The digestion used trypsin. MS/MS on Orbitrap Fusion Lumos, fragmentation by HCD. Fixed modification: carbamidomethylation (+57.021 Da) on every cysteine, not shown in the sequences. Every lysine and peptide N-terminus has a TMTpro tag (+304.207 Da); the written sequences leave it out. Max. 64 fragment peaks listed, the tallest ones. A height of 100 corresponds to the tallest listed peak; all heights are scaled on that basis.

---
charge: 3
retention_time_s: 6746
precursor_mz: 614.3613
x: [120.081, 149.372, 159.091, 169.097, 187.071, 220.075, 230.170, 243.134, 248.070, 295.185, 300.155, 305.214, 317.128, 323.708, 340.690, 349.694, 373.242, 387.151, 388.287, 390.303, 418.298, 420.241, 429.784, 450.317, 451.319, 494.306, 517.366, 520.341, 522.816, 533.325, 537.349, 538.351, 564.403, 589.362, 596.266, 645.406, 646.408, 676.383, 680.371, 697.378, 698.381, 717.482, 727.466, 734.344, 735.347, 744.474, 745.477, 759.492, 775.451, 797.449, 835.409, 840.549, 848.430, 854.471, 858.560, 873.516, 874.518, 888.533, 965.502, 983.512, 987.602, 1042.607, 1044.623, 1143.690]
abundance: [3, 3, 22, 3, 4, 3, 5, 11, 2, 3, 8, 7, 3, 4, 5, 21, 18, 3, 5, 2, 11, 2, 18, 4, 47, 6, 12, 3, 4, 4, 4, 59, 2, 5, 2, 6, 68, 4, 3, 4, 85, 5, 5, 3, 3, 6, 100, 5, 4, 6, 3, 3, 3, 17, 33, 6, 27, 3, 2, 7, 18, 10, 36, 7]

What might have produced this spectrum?
#1 LVEVLEGVCSK 99%

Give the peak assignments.
451.319 (y1) | 538.351 (y2) | 698.381 (y3) | 349.694 (y3^2+) | 797.449 (y4) | 854.471 (y5) | 983.512 (y6) | 418.298 (b1) | 517.366 (b2) | 646.408 (b3) | 745.477 (b4) | 858.560 (b5) | 987.602 (b6) | 1044.623 (b7) | 1143.690 (b8) | 520.341 (y2-H2O) | 680.371 (y3-H2O) | 340.690 (y3-H2O^2+) | 965.502 (y6-H2O) | 727.466 (b4-H2O) | 840.549 (b5-H2O) | 390.303 (a1) | 717.482 (a4) | 187.071 (internal EG) | 220.075 (internal CS-CO) | 243.134 (internal LE) | 248.070 (internal CS) | 300.155 (internal LEG) | 317.128 (internal GVC) | 305.214 (cleaved tag)

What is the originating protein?
Protein disulfide isomerase CRELD1 (CRELD1, Q96HD1), residues 90 to 100.

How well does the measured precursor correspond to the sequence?
We calculate m/z 614.3614, so the error is -0.2 ppm.

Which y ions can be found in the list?
y1, y2, y3, y4, y5 and y6.

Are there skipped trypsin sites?
No, none.